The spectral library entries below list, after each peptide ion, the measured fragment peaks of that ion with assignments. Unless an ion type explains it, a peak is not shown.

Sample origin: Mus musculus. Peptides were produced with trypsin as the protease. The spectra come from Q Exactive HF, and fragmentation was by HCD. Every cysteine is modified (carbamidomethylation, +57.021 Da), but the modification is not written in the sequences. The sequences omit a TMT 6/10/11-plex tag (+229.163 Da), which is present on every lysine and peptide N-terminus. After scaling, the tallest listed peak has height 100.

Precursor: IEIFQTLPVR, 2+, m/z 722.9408
120.081 Th, 36 (imm. F)
158.092 Th, 6 (y1-NH3)
169.133 Th, 18 (PV-CO internal)
175.119 Th, 49 (y1)
197.128 Th, 17 (PV internal)
212.103 Th, 5 (QT-H2O internal)
215.139 Th, 5 (TL internal)
230.113 Th, 4 (QT internal)
230.170 Th, 100 (whole tag)
243.134 Th, 5 (EI internal)
257.161 Th, 8 (y2-NH3)
274.187 Th, 2 (y2)
276.134 Th, 9 (FQ internal)
310.213 Th, 1 (LPV internal)
315.259 Th, 16 (a1)
343.253 Th, 26 (b1)
354.213 Th, 28 (y3-NH3)
359.171 Th, 8 (FQT-H2O internal)
371.239 Th, 15 (y3)
377.182 Th, 5 (FQT internal)
444.301 Th, 7 (a2)
467.297 Th, 2 (y4-NH3)
472.296 Th, 38 (b2)
484.324 Th, 7 (y4)
557.386 Th, 5 (a3)
585.380 Th, 28 (b3)
704.453 Th, 4 (a4)
713.431 Th, 2 (y6)
732.449 Th, 18 (b4)
832.511 Th, 2 (a5)
860.505 Th, 21 (b5)
933.559 Th, 2 (a6)
943.544 Th, 11 (b6-H2O)
961.555 Th, 7 (b6)
973.582 Th, 11 (y8)
1056.625 Th, 2 (b7-H2O)
1102.625 Th, 10 (y9)
Match confidence: very strong, 99%

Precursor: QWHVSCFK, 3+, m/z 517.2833
120.081 Th, 40 (imm. F)
159.092 Th, 5 (imm. W)
230.170 Th, 100 (whole tag)
330.234 Th, 10 (a1)
341.189 Th, 8 (b3++)
358.228 Th, 55 (b1)
376.276 Th, 73 (y1)
523.344 Th, 61 (y2)
544.309 Th, 30 (b2)
653.372 Th, 6 (a3)
681.367 Th, 23 (b3)
Match confidence: strong, 90%

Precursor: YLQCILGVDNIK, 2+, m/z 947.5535
136.076 Th, 5 (imm. Y)
230.170 Th, 100 (whole tag)
365.238 Th, 9 (a1)
376.275 Th, 25 (y1)
393.233 Th, 21 (b1)
402.182 Th, 3 (LQC internal)
478.323 Th, 3 (a2)
489.360 Th, 8 (y2)
506.318 Th, 11 (b2)
586.377 Th, 1 (y3-NH3)
603.403 Th, 10 (y3)
606.382 Th, 3 (a3)
634.376 Th, 14 (b3)
718.430 Th, 3 (y4)
766.412 Th, 9 (a4)
794.408 Th, 15 (b4)
874.520 Th, 6 (y6)
879.497 Th, 4 (a5)
907.492 Th, 7 (b5)
987.606 Th, 4 (y7)
992.580 Th, 1 (a6)
1020.574 Th, 5 (b6)
1077.600 Th, 4 (b7)
1148.669 Th, 1 (a8)
1176.662 Th, 1 (b8)
1291.691 Th, 2 (b9)
Match confidence: very strong, 99%